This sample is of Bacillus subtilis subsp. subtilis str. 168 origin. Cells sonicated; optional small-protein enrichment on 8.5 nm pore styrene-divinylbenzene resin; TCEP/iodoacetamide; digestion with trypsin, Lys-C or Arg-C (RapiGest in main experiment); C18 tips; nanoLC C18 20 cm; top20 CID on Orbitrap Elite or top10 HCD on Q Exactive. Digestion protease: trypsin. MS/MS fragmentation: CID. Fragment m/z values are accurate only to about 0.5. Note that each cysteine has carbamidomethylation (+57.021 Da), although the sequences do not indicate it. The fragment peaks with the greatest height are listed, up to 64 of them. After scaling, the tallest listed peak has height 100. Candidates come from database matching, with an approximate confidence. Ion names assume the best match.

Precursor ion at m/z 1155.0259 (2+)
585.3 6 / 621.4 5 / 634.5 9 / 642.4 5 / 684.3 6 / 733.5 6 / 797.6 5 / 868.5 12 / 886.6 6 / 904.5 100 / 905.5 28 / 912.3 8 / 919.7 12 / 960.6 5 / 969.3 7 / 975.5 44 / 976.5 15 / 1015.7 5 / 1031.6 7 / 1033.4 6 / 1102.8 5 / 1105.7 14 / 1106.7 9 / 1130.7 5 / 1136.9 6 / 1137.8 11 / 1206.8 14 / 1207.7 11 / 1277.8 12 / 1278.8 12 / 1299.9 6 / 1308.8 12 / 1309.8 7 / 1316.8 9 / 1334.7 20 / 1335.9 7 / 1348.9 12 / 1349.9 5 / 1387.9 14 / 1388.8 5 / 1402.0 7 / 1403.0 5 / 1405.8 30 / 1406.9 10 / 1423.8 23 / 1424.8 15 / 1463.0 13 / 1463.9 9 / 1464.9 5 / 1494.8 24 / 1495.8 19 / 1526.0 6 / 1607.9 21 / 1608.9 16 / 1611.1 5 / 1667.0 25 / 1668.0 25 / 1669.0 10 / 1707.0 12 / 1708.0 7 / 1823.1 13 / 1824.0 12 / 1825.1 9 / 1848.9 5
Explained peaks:
mz,ion
621.4,y(5)+
904.5,y(7)+
975.5,y(8)+
1308.8,y(10)+
1423.8,y(11)+
1494.8,y(12)+
1607.9,y(13)+
1707.0,y(14)+
886.6,b(9)+
1334.7,b(12)+
1405.8,b(13)+
1848.9,b(16)+
585.3,b(6)-H2O+
684.3,b(7)-H2O+
797.6,b(8)-H2O+
868.5,b(9)-H2O+
1130.7,b(11)-H2O+
1316.8,b(12)-H2O+
905.5,y(7)+ isotope
976.5,y(8)+ isotope
1309.8,y(10)+ isotope
1335.9,b(12)+ isotope
1406.9,b(13)+ isotope
1424.8,y(11)+ isotope
1495.8,y(12)+ isotope
1608.9,y(13)+ isotope
1708.0,y(14)+ isotope
Sequence: ETSEGVVLADFWAPWCGPCK
Assignment confidence: 90%
Elemental formula: C104H149N25O31S2
Bond coverage: 9 of 19
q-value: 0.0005
Protein: Thioredoxin (trxA, P14949)
Location: 14-33
Neutral mass: 2308.037 Da